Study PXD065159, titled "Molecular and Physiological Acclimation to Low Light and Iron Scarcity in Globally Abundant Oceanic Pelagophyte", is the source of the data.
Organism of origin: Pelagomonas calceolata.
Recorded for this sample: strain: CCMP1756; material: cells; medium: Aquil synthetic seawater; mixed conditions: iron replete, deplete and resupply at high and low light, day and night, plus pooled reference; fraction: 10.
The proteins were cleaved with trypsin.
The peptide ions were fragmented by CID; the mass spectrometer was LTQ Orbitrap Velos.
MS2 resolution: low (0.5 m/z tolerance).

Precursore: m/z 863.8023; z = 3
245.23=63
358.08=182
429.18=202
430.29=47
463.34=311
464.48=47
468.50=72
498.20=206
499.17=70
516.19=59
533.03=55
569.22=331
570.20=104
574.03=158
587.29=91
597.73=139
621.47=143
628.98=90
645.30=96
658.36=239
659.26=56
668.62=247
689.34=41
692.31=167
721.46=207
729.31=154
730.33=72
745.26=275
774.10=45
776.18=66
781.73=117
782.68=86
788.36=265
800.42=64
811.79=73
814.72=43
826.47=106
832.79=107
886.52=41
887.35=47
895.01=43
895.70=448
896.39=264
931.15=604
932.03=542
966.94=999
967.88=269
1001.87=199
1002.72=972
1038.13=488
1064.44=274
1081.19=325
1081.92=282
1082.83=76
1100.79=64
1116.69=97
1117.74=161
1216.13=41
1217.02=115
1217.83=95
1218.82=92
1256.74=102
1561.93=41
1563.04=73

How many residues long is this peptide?
It contains 19 residues.

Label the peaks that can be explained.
{"463.34": "y(2)", "468.50": "y(4) 2+", "533.03": "y(5) 2+", "776.18": "y(7) 2+", "811.79": "y(8) 2+", "574.03": "y(9) 3+", "895.70": "y(10) 2+", "931.15": "y(11) 2+", "621.47": "y(11) 3+", "966.94": "y(12) 2+", "1001.87": "y(13) 2+", "668.62": "y(13) 3+", "692.31": "y(14) 3+", "1081.19": "y(15) 2+", "721.46": "y(15) 3+", "1116.69": "y(16) 2+", "826.47": "y(18) 3+", "358.08": "b(3)", "429.18": "b(4)", "516.19": "b(5)", "587.29": "b(6)", "658.36": "b(7)", "729.31": "b(8)", "800.42": "b(9)", "886.52": "y(10)-H2O 2+", "498.20": "b(5)-H2O", "569.22": "b(6)-H2O", "597.73": "y(10) 3+ or y(6) 2+", "1064.44": "b(17) 2+ or y(5)", "430.29": "b(4) isotope", "464.48": "y(2) isotope", "499.17": "b(5)-H2O isotope", "570.20": "b(6)-H2O isotope", "659.26": "b(7) isotope", "730.33": "b(8) isotope"}

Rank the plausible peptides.
  [Acetyl]-ADEASAAAAAPAK[TMT6plex]EEK[TMT6plex]DSK[TMT6plex] (prob. 99%)

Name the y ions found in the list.
y2, y4, y5, y7, y8, y9, y10, y11, y12, y13, y14, y15, y16 and y18.

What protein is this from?
GYF domain-containing protein (PECAL_5P14130, A0A8J2T0C3), residues 2 to 20.

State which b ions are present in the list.
b3, b4, b5, b6, b7, b8 and b9.

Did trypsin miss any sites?
2 left uncut: after K13 and K16.